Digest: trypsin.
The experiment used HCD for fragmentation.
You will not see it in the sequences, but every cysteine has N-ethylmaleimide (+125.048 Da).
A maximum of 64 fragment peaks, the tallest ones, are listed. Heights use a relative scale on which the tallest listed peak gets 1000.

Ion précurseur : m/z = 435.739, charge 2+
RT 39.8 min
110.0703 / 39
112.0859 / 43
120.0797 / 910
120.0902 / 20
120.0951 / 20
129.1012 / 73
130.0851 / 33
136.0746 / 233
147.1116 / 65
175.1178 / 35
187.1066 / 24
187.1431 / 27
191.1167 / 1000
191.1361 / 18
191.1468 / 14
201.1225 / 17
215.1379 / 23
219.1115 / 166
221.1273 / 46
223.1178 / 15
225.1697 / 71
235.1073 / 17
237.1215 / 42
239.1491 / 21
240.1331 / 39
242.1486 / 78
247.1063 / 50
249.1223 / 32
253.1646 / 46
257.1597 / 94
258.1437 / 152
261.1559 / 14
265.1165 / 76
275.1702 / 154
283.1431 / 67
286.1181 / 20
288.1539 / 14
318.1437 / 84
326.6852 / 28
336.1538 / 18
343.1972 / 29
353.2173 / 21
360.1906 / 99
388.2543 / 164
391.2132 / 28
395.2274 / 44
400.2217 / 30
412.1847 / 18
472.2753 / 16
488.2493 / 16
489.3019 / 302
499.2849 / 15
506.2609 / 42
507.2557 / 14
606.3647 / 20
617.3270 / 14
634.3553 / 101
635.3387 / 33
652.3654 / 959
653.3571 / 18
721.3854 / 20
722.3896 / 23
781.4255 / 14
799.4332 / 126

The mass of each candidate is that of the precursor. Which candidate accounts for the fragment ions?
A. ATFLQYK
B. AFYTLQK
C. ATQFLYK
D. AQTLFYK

B, sequence AFYTLQK. How many b and y ions match? 3 for A, 9 for B, 3 for C and 3 for D.

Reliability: high
Peaks accounted for: y1 147.1116, y2 275.1702, y3 388.2543, y4 489.3019, y5 652.3654, y5^2 326.6852, y6 799.4332, y6^2 400.2217, b2 219.1115, y1-H2O 129.1012, y1-NH3 130.0851, y2-H2O 257.1597, y2-NH3 258.1437, y4-NH3 472.2753, y5-H2O 634.3553, y5-NH3 635.3387, y6-H2O 781.4255, y6-H2O^2 391.2132, a2 191.1167, int TL-CO 187.1431, int TL 215.1379, int YT-CO 237.1215, int LQ 242.1486, int YT-H2O 247.1063, int YT 265.1165, int TLQ 343.1972, int FYT 412.1847, int YTLQ 506.2609, immonium F 120.0797, immonium Y 136.0746